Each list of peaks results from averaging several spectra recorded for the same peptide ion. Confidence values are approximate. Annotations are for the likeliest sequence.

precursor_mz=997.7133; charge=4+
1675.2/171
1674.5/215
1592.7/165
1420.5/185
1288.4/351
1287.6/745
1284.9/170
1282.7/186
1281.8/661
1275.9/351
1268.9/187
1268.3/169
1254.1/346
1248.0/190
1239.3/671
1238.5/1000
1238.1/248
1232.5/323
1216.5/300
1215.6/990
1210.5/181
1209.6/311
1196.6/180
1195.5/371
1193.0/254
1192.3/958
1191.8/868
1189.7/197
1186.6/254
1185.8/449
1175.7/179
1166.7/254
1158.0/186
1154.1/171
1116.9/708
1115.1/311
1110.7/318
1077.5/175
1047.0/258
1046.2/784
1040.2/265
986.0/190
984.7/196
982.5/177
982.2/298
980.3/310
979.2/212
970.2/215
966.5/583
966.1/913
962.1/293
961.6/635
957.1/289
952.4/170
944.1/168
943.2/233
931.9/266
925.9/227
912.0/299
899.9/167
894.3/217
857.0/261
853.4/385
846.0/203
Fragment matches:
1420.5  y11
1592.7  y13
982.2  y16 2+
1175.7  y19 2+
1268.3  y21 2+
846.0  y21 3+
931.9  y23 3+
970.2  y24 3+
1674.5  y28 2+
1116.9  y28 3+
1191.8  y30 3+
1215.6  y31 3+
1287.6  y33 3+
853.4  b8
952.4  b9
1077.5  b19 2+
1284.9  b23 2+
857.0  b23 3+
986.0  b26 3+
1115.1  b29 3+
1238.5  b32 3+
1046.2  y26 3+ or y17 2+
1195.5  b11 or b31 3+
Best candidate: KTDAPQPDVKDEEGKEEEKNKGDEEEEEEKLEEK [99%]
Modifications: none
Formula: C164H263N43O72
Matched intensity: 41%

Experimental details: The sample was sourced from Rattus norvegicus. Fragmentation was carried out by CID. Fragment tolerance: 0.5 m/z.